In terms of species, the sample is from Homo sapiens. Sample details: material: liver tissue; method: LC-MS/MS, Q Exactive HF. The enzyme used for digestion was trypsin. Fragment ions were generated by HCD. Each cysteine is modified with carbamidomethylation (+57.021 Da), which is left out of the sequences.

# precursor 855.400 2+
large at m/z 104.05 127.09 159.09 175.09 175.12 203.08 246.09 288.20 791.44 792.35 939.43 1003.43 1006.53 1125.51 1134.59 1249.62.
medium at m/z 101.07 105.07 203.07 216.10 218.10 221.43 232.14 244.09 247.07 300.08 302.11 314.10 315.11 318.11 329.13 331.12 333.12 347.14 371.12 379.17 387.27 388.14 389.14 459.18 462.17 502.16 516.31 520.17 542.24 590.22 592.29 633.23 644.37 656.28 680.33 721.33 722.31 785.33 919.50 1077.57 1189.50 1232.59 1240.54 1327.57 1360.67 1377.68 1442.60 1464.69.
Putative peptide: [+43.0058]-AMSQDGASQFQEVIR
P(correct): 0.99
Not ruled out: none
Chemical formula: C70H112N22O26S
Monoisotopic mass: 1708.7839 Da
Share of listed intensity explained: 52%
Protein match: UTP--glucose-1-phosphate uridylyltransferase (UGP2, Q16851)
Location: 11-25
Protein's organism: Homo sapiens
Peak assignments: 101.07 imm Q, 104.05 imm M, 175.12 y1, 216.10 internal-SQ, 218.10 a2, 244.09 internal-QD, 246.09 b2, 288.20 y2, 315.11 b3-H2O, 329.13 internal-MSQ-H2O, 331.12 internal-SQD, 333.12 b3, 347.14 internal-MSQ, 387.27 y3, 388.14 internal-SQDG, 462.17 internal-MSQD, 516.31 y4, 633.23 b6, 644.37 y5, 680.33 y12-H2O++, 791.44 y6, 919.50 y7, 1006.53 y8, 1077.57 y9, 1134.59 y10, 1232.59 y11-NH3, 1249.62 y11, 1377.68 y12